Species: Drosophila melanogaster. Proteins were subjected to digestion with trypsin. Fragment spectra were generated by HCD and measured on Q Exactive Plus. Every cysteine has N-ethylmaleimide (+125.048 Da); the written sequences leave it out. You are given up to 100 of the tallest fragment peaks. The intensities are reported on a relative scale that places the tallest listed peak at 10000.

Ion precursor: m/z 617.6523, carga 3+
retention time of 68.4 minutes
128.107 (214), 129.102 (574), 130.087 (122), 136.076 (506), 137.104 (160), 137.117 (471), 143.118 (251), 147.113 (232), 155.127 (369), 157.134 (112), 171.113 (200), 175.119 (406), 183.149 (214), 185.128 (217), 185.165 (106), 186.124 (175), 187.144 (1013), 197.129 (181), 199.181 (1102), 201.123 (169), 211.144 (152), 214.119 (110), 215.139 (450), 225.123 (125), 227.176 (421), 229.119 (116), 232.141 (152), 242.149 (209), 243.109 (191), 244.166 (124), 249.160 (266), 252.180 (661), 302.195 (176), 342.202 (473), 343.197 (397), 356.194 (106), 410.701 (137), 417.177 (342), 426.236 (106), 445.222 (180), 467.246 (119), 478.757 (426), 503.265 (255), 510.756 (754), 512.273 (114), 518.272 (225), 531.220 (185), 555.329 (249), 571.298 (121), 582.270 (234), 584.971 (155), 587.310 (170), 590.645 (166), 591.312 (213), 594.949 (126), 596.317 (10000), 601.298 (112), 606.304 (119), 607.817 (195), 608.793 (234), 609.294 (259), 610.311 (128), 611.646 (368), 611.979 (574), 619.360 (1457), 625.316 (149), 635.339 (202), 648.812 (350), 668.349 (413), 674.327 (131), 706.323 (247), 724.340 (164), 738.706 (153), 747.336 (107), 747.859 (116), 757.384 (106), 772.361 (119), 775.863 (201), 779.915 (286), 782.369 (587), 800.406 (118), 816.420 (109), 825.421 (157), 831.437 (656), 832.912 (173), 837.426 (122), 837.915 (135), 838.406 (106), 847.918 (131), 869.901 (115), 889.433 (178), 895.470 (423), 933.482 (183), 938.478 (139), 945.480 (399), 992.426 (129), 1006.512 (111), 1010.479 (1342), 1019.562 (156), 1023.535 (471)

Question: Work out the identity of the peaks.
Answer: 175.119 (y1+) | 582.270 (y4+) | 510.756 (y8++) | 648.812 (y10++) | 706.323 (y11++) | 171.113 (b2+) | 555.329 (b5+) | 831.437 (b7+) | 945.480 (b8+) | 635.339 (b11++) | 757.384 (b13++) | 518.272 (y4-CH4SO+) | 889.433 (y7-NH3+) | 445.222 (y7-NH3++) | 478.757 (y8-CH4SO++) | 674.327 (y11-CH4SO++) | 775.863 (y12-NH3++) | 143.118 (a2+) | 596.317 (p-CH4SO+++) | 611.646 (p-H2O+++) | 611.979 (p-NH3+++) | 136.076 (Imm-Y)

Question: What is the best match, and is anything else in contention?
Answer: GLIRDFENPARPM[+15.9949]YR - 0.99

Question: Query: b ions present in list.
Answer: b2, b5, b7, b8, b11 and b13.

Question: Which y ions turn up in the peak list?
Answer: y1, y4, y8, y10 and y11.

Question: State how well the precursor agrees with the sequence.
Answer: theoretical_mz=617.6492; error=+5.0 ppm.